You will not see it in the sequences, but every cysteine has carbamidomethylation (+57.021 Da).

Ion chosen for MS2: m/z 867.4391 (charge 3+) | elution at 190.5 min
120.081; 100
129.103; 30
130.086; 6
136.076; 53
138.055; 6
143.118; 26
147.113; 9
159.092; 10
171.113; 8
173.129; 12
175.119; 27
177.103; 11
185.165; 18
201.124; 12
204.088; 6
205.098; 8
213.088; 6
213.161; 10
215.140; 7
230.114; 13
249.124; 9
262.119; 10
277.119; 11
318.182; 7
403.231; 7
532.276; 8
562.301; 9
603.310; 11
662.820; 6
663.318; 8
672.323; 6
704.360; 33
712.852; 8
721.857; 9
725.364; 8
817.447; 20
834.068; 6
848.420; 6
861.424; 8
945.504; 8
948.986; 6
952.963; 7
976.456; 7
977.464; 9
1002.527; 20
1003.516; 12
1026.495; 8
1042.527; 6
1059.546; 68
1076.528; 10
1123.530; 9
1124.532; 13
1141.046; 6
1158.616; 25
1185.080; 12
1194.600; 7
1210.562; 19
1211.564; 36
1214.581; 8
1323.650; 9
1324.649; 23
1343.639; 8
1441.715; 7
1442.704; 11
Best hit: LVDN[+0.9840]GFHPDVFTVVGGQLTAEIDR
Assignment confidence: 75%
Close rivals: anything else (25%)
Ions assigned:
120.081 immonium F
173.129 int. TV-CO
175.119 y1
177.103 int. GF-CO
185.165 a2
201.124 int. TV
205.098 int. GF
213.088 int. PD
213.161 b2
215.140 int. LT
249.124 int. FT
403.231 y3
532.276 y4
603.310 y5
663.318 b12-H2O²⁺
672.323 b12²⁺
704.360 y6
712.852 b13-H2O²⁺
721.857 b13²⁺
817.447 y7
945.504 y8
948.986 b18²⁺
1002.527 y9
1042.527 y10-NH3
1059.546 y10
1158.616 y11
1194.600 y22²⁺
1343.639 b12
1442.704 b13

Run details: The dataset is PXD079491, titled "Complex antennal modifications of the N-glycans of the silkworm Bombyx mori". The specimen is from Bombyx mori. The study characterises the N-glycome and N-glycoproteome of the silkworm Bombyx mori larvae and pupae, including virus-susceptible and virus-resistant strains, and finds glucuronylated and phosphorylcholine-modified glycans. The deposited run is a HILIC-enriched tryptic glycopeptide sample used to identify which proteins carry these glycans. Silkworm proteins, HILIC-enriched and trypsin-digested in solution (or gel bands in-gel digested), run on an Ultimate 3000 nano-HPLC with PepMap precolumn and a Q Exactive HF by LC-MS/MS. Sample details: extract: HILIC glycopeptide enrichment, trypsin in-solution digest. The peptides result from digestion with trypsin. Peptides were fragmented with HCD and the spectra were recorded on Q Exactive HF.